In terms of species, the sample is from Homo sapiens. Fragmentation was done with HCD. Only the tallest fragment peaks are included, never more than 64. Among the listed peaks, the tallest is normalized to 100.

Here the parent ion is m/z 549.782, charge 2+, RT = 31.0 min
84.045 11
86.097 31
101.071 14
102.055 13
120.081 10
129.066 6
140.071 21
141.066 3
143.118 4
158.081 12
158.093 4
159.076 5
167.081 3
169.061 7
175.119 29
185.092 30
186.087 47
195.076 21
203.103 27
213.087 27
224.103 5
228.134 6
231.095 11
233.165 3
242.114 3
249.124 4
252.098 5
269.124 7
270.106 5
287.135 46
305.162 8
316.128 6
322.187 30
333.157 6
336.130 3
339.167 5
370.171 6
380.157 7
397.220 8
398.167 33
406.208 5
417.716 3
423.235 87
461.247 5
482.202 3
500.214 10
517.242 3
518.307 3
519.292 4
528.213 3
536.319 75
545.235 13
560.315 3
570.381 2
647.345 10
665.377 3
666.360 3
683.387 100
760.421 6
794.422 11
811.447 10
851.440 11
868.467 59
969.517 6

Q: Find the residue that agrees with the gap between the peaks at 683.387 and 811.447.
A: Gap of 128.060 observed, consistent with residue mass 128.059 for glutamine (Q).

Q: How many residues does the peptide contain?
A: Residue count: 9.

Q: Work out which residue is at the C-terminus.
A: The residue is arginine (R).

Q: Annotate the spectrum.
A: y1 = 175.119, y2 = 322.187, y3 = 423.235, y4 = 536.319, y5 = 683.387, y6 = 811.447, y7 = 868.467, y8 = 969.517, b2 = 231.095, y1-NH3 = 158.093, y2-NH3 = 305.162, y3-NH3 = 406.208, y4-H2O = 518.307, y4-NH3 = 519.292, y5-H2O = 665.377, y5-NH3 = 666.360, y6-NH3 = 794.422, y6-H2O^2 = 397.220, y7-NH3 = 851.440, b2-H2O = 213.087, b3-H2O = 270.106, b4-H2O = 398.167, b5-H2O = 545.235, a1 = 102.055, a2 = 203.103, internal TG-H2O = 141.066, internal TG = 159.076, internal GQ = 186.087, internal TF = 249.124, internal TGQ-H2O = 269.124, internal TGQ = 287.135, internal GQF = 333.157, Imm-E-H2O = 84.045, Imm-L/I = 86.097, Imm-Q = 101.071, Imm-F = 120.081

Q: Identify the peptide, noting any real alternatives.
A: {"ETGQFLTFR": 0.99}

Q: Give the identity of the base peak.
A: That's y5 at m/z 683.387, in other words the last 5 residues (FLTFR), charge 1+.

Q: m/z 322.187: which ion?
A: Assignment for m/z 322.187: y2, i.e. the last 2 residues (FR), charge 1+.

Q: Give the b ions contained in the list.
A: b2.

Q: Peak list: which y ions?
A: y1, y2, y3, y4, y5, y6, y7 and y8.